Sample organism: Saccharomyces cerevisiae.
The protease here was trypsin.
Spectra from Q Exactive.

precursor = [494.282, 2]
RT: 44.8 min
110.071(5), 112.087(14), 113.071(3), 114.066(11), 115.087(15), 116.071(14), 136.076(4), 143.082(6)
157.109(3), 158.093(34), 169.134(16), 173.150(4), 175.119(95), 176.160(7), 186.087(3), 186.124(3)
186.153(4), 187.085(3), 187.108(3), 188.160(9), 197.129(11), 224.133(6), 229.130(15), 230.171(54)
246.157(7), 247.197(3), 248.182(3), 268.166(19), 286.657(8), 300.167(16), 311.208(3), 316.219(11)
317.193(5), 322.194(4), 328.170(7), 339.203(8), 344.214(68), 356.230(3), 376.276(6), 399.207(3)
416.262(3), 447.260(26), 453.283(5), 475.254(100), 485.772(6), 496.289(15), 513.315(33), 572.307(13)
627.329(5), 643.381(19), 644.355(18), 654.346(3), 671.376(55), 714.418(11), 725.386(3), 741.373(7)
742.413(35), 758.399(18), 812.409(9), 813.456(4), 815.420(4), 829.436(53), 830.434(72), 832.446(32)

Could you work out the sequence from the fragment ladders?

Given a precursor m/z of 494.282 and a charge of 2+, the neutral mass equals 986.549 Da.

The y series goes from the C-terminus, and its starting value is water plus a proton (19.018):
y1 175.119: +156.101 = R
y2 246.157: +71.038 = A
y3 317.193: +71.036 = A
y4 416.262: +99.069 = V
y5 513.315: +97.053 = P
y6 644.355: +131.040 = M
The gap from the last y ion to the whole peptide (MH+) is 343.20, which corresponds to N with the terminal +229.16

Starting from a proton (1.007), the b series reads from the N-terminus:
b1 344.214: +343.207 = N with the terminal +229.16
b2 475.254: +131.040 = M
b3 572.307: +97.053 = P
b4 671.376: +99.069 = V
b5 742.413: +71.037 = A
b6 813.456: +71.043 = A
Mass difference, last b ion to MH+ minus H2O: 156.09 = R

This spectrum was matched to (tmt)-NMPVAAR, which has a computed mass of 986.553 Da.

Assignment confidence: 0.99
Fragment matches:
| m/z | ion |
|---|---|
| 475.254 | b2 |
| 175.119 | y1 |
| 344.214 | b1 |
| 671.376 | b4 |
| 230.171 | tag ion |
| 742.413 | b5 |
| 158.093 | y1-NH3 |
| 513.315 | y5 |
| 447.260 | a2 |
| 268.166 | internal PVA |
| 643.381 | a4 |
| 644.355 | y6 |
| 300.167 | y3-NH3 |
| 169.134 | internal PV-CO |
| 496.289 | y5-NH3 |
| 229.130 | y2-NH3 |
| 115.087 | internal AA-CO |
| 112.087 | immonium R-NH3 |
| 572.307 | b3 |
| 197.129 | internal PV |
| 316.219 | a1 |
| 714.418 | a5 |
| 339.203 | internal PVAA |
| 246.157 | y2 |
| 328.170 | internal MPV |
| 485.772 | prec-NH3++ |
| 143.082 | internal AA |
| 627.329 | y6-NH3 |
| 317.193 | y3 |
| 813.456 | b6 |
| 654.346 | b4-NH3 |
| 416.262 | y4 |
| 157.109 | y1-H2O |
| 399.207 | internal MPVA |
| 725.386 | b5-NH3 |